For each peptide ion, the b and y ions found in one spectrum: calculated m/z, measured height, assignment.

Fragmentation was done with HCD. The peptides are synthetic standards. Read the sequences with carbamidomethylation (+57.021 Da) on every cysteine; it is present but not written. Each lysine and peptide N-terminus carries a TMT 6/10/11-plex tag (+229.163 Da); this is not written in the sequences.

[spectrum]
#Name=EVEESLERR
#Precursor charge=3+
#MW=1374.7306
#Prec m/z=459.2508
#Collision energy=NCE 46
166.114 / 22 y2++
175.119 / 80 y1
230.635 / 1 y3++
287.177 / 3 y4++
330.693 / 7 y5++
331.220 / 37 y2
359.213 / 100 b1
395.214 / 3 y6++
458.281 / 48 b2
459.736 / 1 y7++
509.270 / 2 y8++
587.324 / 35 b3
660.379 / 2 y5
716.366 / 12 b4
803.398 / 4 b5

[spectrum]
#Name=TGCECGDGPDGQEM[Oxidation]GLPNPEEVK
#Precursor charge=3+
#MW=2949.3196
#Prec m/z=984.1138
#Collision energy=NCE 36
331.218 / 3 b1
376.276 / 31 y1
388.239 / 3 b2
415.745 / 13 y5++
475.344 / 26 y2
521.293 / 2 y7++
548.270 / 8 b3
604.387 / 23 y3
677.313 / 20 b4
733.429 / 11 y4
830.482 / 85 y5
837.343 / 25 b5
894.365 / 12 b6
944.525 / 10 y6
1009.392 / 71 b7
1041.578 / 100 y7
1066.413 / 36 b8
1154.662 / 3 y8
1211.683 / 5 y9
1278.493 / 31 b10
1335.514 / 9 b11
1463.573 / 12 b12
1592.615 / 6 b13

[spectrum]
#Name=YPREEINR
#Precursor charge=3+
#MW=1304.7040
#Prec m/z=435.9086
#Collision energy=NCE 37
175.119 / 60 y1
289.162 / 24 y2
323.697 / 16 b3++
388.219 / 11 b4++
393.234 / 100 b1
402.246 / 44 y3
452.740 / 67 b5++
457.246 / 44 y7++
509.282 / 14 b6++
531.289 / 35 y4
566.303 / 32 b7++
660.331 / 38 y5

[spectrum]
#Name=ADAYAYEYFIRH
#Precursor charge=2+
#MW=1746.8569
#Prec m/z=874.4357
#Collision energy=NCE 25
156.077 / 23 y1
301.207 / 27 b1
312.178 / 9 y2
416.234 / 80 b2
425.262 / 10 y3
487.271 / 13 b3
572.330 / 5 y4
650.335 / 12 b4
721.372 / 16 b5
735.394 / 28 y5
796.901 / 100 b11++
1013.478 / 28 b7
1027.500 / 10 y7
1098.537 / 10 y8
1176.541 / 10 b8
1261.600 / 10 y9
1332.637 / 25 y10
1592.795 / 12 b11

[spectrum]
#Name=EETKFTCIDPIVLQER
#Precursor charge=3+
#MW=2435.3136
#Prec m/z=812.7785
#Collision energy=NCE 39
175.119 / 22 y1
304.162 / 3 y2
359.213 / 10 b1
432.220 / 4 y3
473.784 / 9 b4++
488.255 / 9 b2
545.304 / 7 y4
547.318 / 10 b5++
589.303 / 4 b3
597.842 / 11 b6++
644.373 / 7 y5
677.857 / 18 b7++
734.400 / 7 b8++
757.457 / 3 y6
791.913 / 74 b9++
840.439 / 8 b10++
854.509 / 100 y7
896.981 / 9 b11++
924.516 / 1 y13++
946.516 / 3 b12++
969.536 / 6 y8
975.040 / 2 y14++
1039.561 / 2 y15++
1082.620 / 2 y9
1131.608 / 3 b15++
1242.651 / 2 y10
1343.699 / 2 y11
1490.767 / 2 y12

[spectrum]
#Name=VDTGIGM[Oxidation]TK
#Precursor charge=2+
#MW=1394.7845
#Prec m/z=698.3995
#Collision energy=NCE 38
329.239 / 49 b1
376.276 / 76 y1
444.266 / 100 b2
477.323 / 27 y2
545.313 / 18 b3
602.335 / 31 b4
624.359 / 3 y3
681.380 / 12 y4
715.419 / 25 b5
772.440 / 13 b6
851.486 / 4 y6
919.476 / 2 b7
952.534 / 7 y7
1020.523 / 2 b8
1067.560 / 4 y8

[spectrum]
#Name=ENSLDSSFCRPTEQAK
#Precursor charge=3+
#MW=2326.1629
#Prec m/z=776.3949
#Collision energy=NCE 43
359.213 / 84 b1
376.276 / 80 y1
447.313 / 57 y2
451.761 / 6 y6++
473.256 / 43 b2
529.811 / 4 y7++
560.288 / 69 b3
575.371 / 35 y3
609.827 / 4 y8++
673.372 / 29 b4
683.361 / 5 y9++
704.414 / 25 y4
713.335 / 3 b10++
788.399 / 100 b5
805.462 / 15 y5
827.906 / 3 y12++
875.431 / 26 b6
876.907 / 6 b13++
902.514 / 66 y6
940.936 / 4 b14++
962.463 / 27 b7
976.455 / 4 b15++
984.986 / 5 y15++
1109.531 / 9 b8
1269.562 / 6 b9

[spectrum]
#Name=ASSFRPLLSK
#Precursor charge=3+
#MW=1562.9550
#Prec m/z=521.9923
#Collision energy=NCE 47
301.207 / 35 b1
376.276 / 63 y1
388.239 / 45 b2
389.724 / 11 b5++
463.308 / 100 y2
475.271 / 94 b3
551.335 / 5 b8++
576.392 / 56 y3
622.340 / 25 b4
689.476 / 22 y4
786.529 / 42 y5

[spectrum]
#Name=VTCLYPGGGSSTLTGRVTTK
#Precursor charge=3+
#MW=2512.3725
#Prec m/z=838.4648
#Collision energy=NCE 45
329.239 / 66 b1
376.276 / 44 y1
430.286 / 39 b2
445.785 / 4 y6++
477.323 / 21 y2
578.371 / 30 y3
590.317 / 100 b3
677.440 / 20 y4
703.401 / 72 b4
747.428 / 6 y13++
775.939 / 3 y14++
824.465 / 30 y15++
866.464 / 43 b5
890.562 / 4 y6
905.997 / 4 y16++
991.610 / 6 y7
1020.539 / 3 b7
1042.554 / 7 y18++
1077.560 / 2 b8
1550.870 / 6 y14
1647.923 / 21 y15